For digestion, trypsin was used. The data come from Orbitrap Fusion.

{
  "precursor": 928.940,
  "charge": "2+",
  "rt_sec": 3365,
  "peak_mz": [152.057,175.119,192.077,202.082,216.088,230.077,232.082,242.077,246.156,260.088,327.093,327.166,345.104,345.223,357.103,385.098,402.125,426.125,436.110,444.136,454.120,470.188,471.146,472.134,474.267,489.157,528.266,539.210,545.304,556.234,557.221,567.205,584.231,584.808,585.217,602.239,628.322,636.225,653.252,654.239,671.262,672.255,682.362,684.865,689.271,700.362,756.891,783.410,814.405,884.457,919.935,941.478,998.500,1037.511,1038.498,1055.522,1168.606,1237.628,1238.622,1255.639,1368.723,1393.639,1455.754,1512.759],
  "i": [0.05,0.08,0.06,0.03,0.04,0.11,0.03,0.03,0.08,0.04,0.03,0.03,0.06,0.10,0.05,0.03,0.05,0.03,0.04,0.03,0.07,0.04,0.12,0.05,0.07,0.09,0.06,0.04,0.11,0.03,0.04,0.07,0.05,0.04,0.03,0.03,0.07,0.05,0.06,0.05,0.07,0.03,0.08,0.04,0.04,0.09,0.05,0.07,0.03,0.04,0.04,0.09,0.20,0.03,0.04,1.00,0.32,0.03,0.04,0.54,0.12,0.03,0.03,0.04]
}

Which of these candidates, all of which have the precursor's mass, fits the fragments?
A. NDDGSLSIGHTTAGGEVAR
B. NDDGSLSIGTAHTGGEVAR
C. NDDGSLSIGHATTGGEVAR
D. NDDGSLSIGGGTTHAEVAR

Answer: D
Per candidate, the matched b and y ions number 23 for A, 23 for B, 23 for C and 27 for D.

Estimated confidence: 0.99
Marked peaks: y1 = 175.12, a2 = 202.08, b2 = 230.08, internal DGS-H2O = 242.08, y2 = 246.16, internal DGS = 260.09, b3-H2O = 327.09, b3 = 345.10, y3 = 345.22, b4-NH3 = 385.10, b4 = 402.13, b5-H2O = 471.15, b5-NH3 = 472.13, y4 = 474.27, b5 = 489.16, y11++ = 528.27, y5 = 545.30, b6-H2O = 584.23, y12++ = 584.81, b6-NH3 = 585.22, b6 = 602.24, y13++ = 628.32, b7-H2O = 671.26, y6 = 682.36, y14++ = 684.87, b7 = 689.27, y16++ = 756.89, y7 = 783.41, y17++ = 814.41, y8 = 884.46, p-H2O++ = 919.94, y9 = 941.48, y10 = 998.50, y11-H2O = 1037.51, y11-NH3 = 1038.50, y11 = 1055.52, y12 = 1168.61, y13-H2O = 1237.63, y13-NH3 = 1238.62, y13 = 1255.64, y14 = 1368.72, y15 = 1455.75